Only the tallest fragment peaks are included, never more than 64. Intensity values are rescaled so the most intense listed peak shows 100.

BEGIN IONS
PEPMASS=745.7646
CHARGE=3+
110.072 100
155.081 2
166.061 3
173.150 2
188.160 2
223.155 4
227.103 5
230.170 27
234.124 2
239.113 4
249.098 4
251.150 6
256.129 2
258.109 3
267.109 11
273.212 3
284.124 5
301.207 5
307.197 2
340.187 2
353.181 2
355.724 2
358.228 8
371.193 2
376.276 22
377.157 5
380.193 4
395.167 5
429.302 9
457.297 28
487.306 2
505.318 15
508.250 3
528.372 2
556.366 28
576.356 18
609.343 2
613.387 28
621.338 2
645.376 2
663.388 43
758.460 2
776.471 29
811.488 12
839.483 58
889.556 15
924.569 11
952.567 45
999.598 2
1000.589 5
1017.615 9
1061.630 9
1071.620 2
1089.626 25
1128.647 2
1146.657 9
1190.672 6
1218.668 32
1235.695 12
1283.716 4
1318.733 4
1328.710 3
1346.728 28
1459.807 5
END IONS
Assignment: [TMT6plex]-AGVVGPELHEQLLSAEK[TMT6plex]
Assignment confidence: almost certain
Formula: C94[13C]8H169N23[15N]2O30 | Calculated mass: 2234.2676 Da | Precursor mass error: +1.9 ppm | Share of listed intensity explained: 96% | Bond coverage: 15 of 16 | Source protein: Plectin (PLEC, Q15149) | Residues: 3552-3568 | Neutral mass: 2234.272 Da
Explained peaks:
mz,ion
110.072,immonium H
155.081,internal GP
223.155,internal LH-CO
227.103,internal PE
230.170,intact tag
239.113,internal HE-CO
249.098,internal HE-H2O
251.150,internal LH
258.109,internal EQ
267.109,internal HE
273.212,a1
284.124,internal GPE
301.207,b1
340.187,internal PEL
353.181,internal EQL-H2O
358.228,b2
371.193,internal EQL
376.276,y1
377.157,internal HEQ-H2O
380.193,internal ELH
395.167,internal HEQ
429.302,a3
457.297,b3
487.306,y2-H2O
505.318,y2
508.250,internal LHEQ
528.372,a4
556.366,b4
576.356,y3
613.387,b5
645.376,y4-H2O
663.388,y4
758.460,y5-H2O
776.471,y5
811.488,a7
839.483,b7
889.556,y6
924.569,a8
952.567,b8
999.598,y7-H2O
1000.589,y7-NH3
1017.615,y7
1061.630,a9
1071.620,b9-H2O
1089.626,b9
1128.647,y8-H2O
1146.657,y8
1190.672,a10
1218.668,b10
1283.716,y9
1318.733,a11
1328.710,b11-H2O
1346.728,b11
1459.807,b12

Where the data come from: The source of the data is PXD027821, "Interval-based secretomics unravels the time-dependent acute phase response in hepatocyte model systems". This sample is of Homo sapiens origin. Sample details: material: secretome (cell culture supernatant). Proteins were digested with trypsin. The instrument used was Q Exactive.